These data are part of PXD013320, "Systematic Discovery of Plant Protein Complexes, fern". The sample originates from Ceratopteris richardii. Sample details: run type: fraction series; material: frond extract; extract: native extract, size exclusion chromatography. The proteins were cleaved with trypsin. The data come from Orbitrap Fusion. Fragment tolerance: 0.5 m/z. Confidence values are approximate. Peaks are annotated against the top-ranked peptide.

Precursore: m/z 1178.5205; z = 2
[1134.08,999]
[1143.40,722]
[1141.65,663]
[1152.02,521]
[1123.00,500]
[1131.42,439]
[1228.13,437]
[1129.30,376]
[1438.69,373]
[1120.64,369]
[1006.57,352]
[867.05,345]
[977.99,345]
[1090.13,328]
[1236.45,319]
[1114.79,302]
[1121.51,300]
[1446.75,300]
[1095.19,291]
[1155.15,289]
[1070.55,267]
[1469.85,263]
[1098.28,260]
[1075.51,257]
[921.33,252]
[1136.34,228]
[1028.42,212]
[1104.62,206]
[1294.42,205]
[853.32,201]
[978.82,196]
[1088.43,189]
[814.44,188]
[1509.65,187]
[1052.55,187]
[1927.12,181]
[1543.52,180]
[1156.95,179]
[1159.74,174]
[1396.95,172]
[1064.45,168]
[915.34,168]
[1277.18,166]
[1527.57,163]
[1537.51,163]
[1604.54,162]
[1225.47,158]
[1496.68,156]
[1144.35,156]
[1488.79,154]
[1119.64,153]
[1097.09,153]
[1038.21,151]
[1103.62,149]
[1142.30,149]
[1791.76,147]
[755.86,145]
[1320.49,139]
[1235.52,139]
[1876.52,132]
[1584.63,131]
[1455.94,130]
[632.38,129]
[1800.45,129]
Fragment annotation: b(5) at 632.38, y(7) at 814.44, y(8) at 915.34, y(18)^2+ at 1028.42, y(10) at 1131.42, b(10) at 1225.47, b(11)-H2O at 1294.42, y(17) at 1927.12
ID: YHESDSTYQNSETPPLSSWK
Conf.: fairly high
Modifications: none
Calculated mass: 2355.0291 Da
Error: -1.1 ppm
Matched intensity: 10%
Cleavages seen: 6 of 19
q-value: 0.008
Protein: NADP-dependent oxidoreductase domain-containing protein (KP509_10G068000, A0A8T2U5X2)
Species: Ceratopteris richardii
Neutral mass: 2355.026 Da
Stretches of unproven order: Y1-H2, S4-D5, S6-N10, S11-E12, P14-K20